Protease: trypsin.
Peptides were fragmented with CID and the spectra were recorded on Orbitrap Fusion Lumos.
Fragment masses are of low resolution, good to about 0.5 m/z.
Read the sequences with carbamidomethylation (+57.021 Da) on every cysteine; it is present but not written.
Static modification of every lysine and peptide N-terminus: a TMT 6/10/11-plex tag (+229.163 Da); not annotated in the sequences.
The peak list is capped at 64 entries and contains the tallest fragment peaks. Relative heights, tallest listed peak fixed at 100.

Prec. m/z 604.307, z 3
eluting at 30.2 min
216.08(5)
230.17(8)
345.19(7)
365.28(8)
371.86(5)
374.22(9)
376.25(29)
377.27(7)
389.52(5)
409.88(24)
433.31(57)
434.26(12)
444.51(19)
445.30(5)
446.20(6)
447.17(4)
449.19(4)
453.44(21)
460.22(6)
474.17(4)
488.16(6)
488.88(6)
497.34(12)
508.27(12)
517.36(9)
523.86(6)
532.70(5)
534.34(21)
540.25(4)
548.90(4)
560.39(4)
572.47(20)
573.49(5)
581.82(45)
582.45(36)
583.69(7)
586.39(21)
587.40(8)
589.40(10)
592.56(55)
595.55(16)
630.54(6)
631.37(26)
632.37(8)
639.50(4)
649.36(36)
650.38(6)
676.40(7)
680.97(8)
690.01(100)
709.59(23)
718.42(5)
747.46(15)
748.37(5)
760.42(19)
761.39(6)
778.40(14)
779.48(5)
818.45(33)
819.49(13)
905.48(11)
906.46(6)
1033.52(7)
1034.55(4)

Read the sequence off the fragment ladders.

The neutral mass is 1809.899 Da for the 3+ precursor at m/z 604.307.

y ladder from the C-terminus, baseline water + proton = 19.018:
y1 376.25: +357.23 = K(+229.16)
y2 433.31: +57.06 = G
y3 534.34: +101.03 = T
y4 649.36: +115.02 = D
y5 778.40: +129.04 = E
How far from the last y ion to MH+? 1032.51 = a gap that this step does not resolve

Stepping through the b ions from the N-terminus, beginning from a proton (1.007):
b2 474.17: +473.16 = a gap that could be D + E, or F + P, or L/I + M, or M(+15.99) + P, after taking off the terminal +229.16
b4 676.40: +202.23 = a gap that could be A + M, or D + S, or T + T
b5 747.46: +71.06 = A
b6 818.45: +70.99 = A
b7 905.48: +87.03 = S
b8 1033.52: +128.04 = Q

So far the sequence reads [473.16 Da][202.23 Da]AASQEDTGK, with masses in place of the unread parts.

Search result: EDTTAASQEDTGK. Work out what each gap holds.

[TMT6plex]-ED accounts for the 473.16 gap (calc. 473.232).
TT accounts for the 202.23 gap (calc. 202.095).
The peptide's calculated mass is 1809.900 Da.

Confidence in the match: very high
Fragment annotation:
y1	376.25
y2	433.31
y3	534.34
y4	649.36
y5	778.40
y7²⁺	497.34
y8²⁺	532.70
b2	474.17
b4	676.40
b5	747.46
b5²⁺	374.22
b6	818.45
b6²⁺	409.88
b7	905.48
b7²⁺	453.44
b8	1033.52
b9²⁺	581.82
b11²⁺	690.01
y4-H2O	631.37
y5-H2O	760.42
b8-H2O²⁺	508.27
b12-H2O²⁺	709.59
a2	446.20
b8²⁺ or y3-NH3	517.36
y1 M+1	377.27
y2 M+1	434.26
y4 M+1	650.38
b5 M+1	748.37
y5 M+1	779.48
b6 M+1	819.49
b8 M+1	1034.55